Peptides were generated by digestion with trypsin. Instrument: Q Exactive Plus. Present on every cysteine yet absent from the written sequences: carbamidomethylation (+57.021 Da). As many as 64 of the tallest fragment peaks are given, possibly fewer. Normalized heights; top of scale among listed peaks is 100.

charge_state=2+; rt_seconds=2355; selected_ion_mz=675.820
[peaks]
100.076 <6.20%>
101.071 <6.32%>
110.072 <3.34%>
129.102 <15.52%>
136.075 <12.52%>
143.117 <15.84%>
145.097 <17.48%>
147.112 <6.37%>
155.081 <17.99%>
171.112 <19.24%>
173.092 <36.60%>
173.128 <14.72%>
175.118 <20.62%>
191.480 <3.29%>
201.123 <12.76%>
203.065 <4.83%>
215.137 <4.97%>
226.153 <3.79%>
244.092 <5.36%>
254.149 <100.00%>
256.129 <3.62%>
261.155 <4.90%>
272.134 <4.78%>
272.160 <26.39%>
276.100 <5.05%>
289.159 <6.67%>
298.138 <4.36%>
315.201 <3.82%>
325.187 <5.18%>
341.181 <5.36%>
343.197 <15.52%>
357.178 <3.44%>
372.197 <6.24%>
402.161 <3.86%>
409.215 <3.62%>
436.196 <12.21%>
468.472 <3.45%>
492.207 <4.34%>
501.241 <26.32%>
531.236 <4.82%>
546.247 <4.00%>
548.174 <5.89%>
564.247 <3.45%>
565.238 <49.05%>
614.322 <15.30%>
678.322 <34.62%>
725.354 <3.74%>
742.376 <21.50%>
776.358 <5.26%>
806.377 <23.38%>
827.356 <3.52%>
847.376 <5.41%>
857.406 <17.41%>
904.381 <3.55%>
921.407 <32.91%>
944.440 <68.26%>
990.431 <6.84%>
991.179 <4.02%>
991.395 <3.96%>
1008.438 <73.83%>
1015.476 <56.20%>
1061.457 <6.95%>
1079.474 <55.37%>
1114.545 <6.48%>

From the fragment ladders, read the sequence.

The neutral mass calculated from the precursor m/z 675.820 and charge 2+ is 1349.625 Da.

y series (read from the C-terminus; start 19.018, water plus a proton):
y1 175.118: +156.100 = R
y2 289.159: +114.041 = N
y3 436.196: +147.037 = M(+15.99)
y4 565.238: +129.042 = E
y5 678.322: +113.084 = L/I
y6 806.377: +128.055 = Q
y7 921.407: +115.030 = D
y8 1008.438: +87.031 = S
y9 1079.474: +71.036 = A
From: last y ion; to: whole peptide (MH+); difference: 271.16 = unidentified residues

b ions, from the N-terminus, starting at a proton (1.007):
b2 173.092: +172.085 = a gap that may be A + T (this step gives no order)
b3 272.160: +99.068 = V
b4 343.197: +71.037 = A

Putting the steps together: <gap 172.085>VASDQLEM[+15.9949]NR. This is not a full sequence. Each L may be isoleucine.

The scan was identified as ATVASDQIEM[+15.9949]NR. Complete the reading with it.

172.085: AT, 172.085 by calculation
Peptide mass: 1349.625 Da (calculated).

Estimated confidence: high, 99%
Fragment assignments: 101.071: Q immonium | 143.117: internal VA-CO | 145.097: a2+ | 155.081: b2-H2O+ | 171.112: internal VA | 173.092: b2+ | 173.128: internal TV-CO | 175.118: y1+ | 201.123: internal TV | 203.065: internal SD | 244.092: internal DQ | 254.149: b3-H2O+ | 272.134: y2-NH3+ | 272.160: b3+ | 289.159: y2+ | 315.201: a4+ | 325.187: b4-H2O+ | 343.197: b4+ | 357.178: internal DQI | 372.197: y3-CH4SO+ | 402.161: internal ASDQ | 436.196: y3+ | 501.241: y4-CH4SO+ | 531.236: y9-H2O++ | 565.238: y4+ | 614.322: y5-CH4SO+ | 678.322: y5+ | 806.377: y6+ | 857.406: y7-CH4SO+ | 904.381: y7-NH3+ | 921.407: y7+ | 944.440: y8-CH4SO+ | 990.431: y8-H2O+ | 1008.438: y8+ | 1015.476: y9-CH4SO+ | 1061.457: y9-H2O+ | 1079.474: y9+ | 1114.545: y10-CH4SO+